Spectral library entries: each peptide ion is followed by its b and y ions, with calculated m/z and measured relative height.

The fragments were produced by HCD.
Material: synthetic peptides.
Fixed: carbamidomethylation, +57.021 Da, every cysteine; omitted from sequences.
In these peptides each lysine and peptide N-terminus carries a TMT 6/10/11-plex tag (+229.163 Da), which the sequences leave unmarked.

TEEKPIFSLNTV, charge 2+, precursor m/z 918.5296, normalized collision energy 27
219.134 30 y2
331.218 60 b1
333.177 50 y3
460.260 90 b2
533.293 20 y5
578.853 180 b6 2+
589.303 120 b3
652.387 370 b7 2+
680.361 50 y6
695.903 390 b8 2+
752.445 559 b9 2+
809.466 999 b10 2+
859.990 999 b11 2+
890.498 110 y8
946.561 190 b4
1156.698 80 b6
1247.756 60 y9
1303.766 60 b7
1376.799 30 y10
1390.798 30 b8

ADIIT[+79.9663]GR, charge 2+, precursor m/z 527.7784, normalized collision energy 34
175.119 390 y1
232.140 549 y2
301.207 110 b1
416.234 999 b2
529.318 320 b3
642.402 160 b4

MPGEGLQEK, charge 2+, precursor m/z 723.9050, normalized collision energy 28
361.211 999 b1
376.276 170 y1
458.263 20 b2
505.318 70 y2
515.285 20 b3
543.803 360 y8 2+
633.377 70 y3
644.328 80 b4
701.349 20 b5
746.461 20 y4
803.482 110 y5
814.433 30 b6
932.525 20 y6
942.492 20 b7
989.547 20 y7
1071.534 30 b8
1086.599 480 y8

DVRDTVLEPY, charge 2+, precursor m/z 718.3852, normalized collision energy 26
182.081 50 y1
279.134 539 y2
345.197 90 b1
408.177 20 y3
408.724 10 b5 2+
444.266 20 b2
458.258 40 b6 2+
514.801 120 b7 2+
579.322 999 b8 2+
627.848 180 b9 2+
715.394 70 b4
721.377 10 y6
915.510 40 b6
992.505 10 y8
1028.594 110 b7
1091.573 100 y9
1157.636 539 b8